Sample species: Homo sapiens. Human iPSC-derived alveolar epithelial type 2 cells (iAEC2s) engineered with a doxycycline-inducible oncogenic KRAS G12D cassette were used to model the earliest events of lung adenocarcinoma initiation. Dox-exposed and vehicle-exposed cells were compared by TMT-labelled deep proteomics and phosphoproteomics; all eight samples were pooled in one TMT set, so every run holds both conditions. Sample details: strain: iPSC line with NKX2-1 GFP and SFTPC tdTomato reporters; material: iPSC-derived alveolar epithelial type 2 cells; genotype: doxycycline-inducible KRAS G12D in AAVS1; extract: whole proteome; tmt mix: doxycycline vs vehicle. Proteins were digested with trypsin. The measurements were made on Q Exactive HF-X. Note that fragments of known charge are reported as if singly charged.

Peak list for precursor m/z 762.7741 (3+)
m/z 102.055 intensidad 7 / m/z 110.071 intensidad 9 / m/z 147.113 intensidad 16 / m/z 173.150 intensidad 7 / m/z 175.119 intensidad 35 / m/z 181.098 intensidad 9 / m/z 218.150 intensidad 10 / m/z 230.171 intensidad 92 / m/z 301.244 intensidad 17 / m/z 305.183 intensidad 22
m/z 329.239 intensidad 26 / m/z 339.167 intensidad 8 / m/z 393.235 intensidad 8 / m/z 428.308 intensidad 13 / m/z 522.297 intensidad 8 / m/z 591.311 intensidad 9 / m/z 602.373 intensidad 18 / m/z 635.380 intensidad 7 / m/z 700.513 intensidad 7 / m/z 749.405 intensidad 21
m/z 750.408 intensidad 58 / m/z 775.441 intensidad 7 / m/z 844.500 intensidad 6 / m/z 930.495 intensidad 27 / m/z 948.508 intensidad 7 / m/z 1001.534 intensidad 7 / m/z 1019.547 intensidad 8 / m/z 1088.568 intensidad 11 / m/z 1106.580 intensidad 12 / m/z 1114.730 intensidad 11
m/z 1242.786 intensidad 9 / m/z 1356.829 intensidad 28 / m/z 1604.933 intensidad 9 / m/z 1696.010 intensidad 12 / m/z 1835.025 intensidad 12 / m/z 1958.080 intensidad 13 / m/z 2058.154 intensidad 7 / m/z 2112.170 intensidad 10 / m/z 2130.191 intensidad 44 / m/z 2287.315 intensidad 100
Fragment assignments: 175.12 (y1 +R) | 591.31 (y5) | 930.50 (y8 +PIE) | 1958.08 (y15) | 329.24 (b1 +(+229.16)-V) | 428.31 (b2 +V) | 1114.73 (b6) | 1242.79 (b7 +Q) | 1356.83 (b8 +N) | 1696.01 (b11 +PIE) | 301.24 (a1) | 102.06 (E immonium) | 230.17 (tag ion)
Best hit: (+229.16)-VVETVK(+229.16)QNPIEVTSER (very likely)
Mods: a TMT 6/10/11-plex tag on the N-terminus and a TMT 6/10/11-plex tag on K6 | Theoretical neutral mass: 2285.2997 Da | Explained intensity: 40% | Backbone bonds with an ion: 7 of 15 | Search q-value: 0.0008 | Protein: TSC22 domain family protein 1 (TSC22D1, Q15714) | Location: 447-462 | Stretches of unproven order: E3-K6, P9-E11, V12-E15